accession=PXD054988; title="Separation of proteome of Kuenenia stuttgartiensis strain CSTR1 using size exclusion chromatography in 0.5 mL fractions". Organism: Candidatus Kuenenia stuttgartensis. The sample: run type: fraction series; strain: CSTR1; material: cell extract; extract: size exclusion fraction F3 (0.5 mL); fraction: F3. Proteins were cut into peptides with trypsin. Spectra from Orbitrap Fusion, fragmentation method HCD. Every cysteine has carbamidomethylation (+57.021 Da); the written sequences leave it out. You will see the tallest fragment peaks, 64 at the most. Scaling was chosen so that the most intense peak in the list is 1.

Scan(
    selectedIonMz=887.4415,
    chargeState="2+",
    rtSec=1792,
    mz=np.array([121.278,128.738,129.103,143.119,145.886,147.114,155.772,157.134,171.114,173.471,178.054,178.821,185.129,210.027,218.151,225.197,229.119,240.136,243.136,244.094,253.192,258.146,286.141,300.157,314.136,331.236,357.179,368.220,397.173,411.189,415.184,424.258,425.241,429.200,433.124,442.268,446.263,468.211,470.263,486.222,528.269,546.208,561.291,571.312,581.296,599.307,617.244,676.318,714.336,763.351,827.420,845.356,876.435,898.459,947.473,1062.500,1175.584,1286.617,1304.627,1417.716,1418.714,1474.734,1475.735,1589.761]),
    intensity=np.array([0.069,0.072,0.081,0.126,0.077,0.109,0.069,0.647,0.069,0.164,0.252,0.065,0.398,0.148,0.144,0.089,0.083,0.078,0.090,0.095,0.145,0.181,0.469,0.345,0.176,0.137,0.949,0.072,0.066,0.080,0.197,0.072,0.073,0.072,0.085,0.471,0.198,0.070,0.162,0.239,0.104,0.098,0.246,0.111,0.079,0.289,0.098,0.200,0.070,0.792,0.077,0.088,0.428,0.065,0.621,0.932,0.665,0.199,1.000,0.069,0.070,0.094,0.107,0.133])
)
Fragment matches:
| m/z | ion |
|---|---|
| 147.11 | y1 +K |
| 218.15 | y2 +A |
| 331.24 | y3 +L |
| 446.26 | y4 +D |
| 561.29 | y5 +D |
| 676.32 | y6 +D |
| 763.35 | y7 +S |
| 876.44 | y8 +L |
| 947.47 | y9 +A |
| 1062.50 | y10 +D |
| 1175.58 | y11 +L |
| 1304.63 | y12 +E |
| 1417.72 | y13 +I |
| 1474.73 | y14 +G |
| 1589.76 | y15 +D |
| 185.13 | b2 +AI |
| 300.16 | b3 +D |
| 357.18 | b4 +G |
| 470.26 | b5 +I |
| 599.31 | b6 +E |
| 827.42 | b8 +LD |
| 898.46 | b9 +A |
| 129.10 | y1-H2O |
| 1286.62 | y12-H2O |
| 581.30 | b6-H2O |
| 157.13 | a2 |
| 442.27 | a5 |
| 571.31 | a6 |
| 143.12 | internal GI-CO |
| 171.11 | internal GI |
| 229.12 | internal ID |
| 243.14 | internal IE |
| 286.14 | internal IDG |
| 415.18 | internal DGIE |
| 429.20 | internal ELDA |
| 433.12 | internal SDDD |
| 1418.71 | y13 iso1 |
| 1475.74 | y14 iso1 |
Shortlist:
* AIDGIELDALSDDDLAK (0.99)
Calculated mass: 1772.8680 Da | Mass error: +0.3 ppm | Share of listed intensity explained: 80% | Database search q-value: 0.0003 | Measured neutral mass: 1772.868 Da | Order not shown by the fragments: A1-I2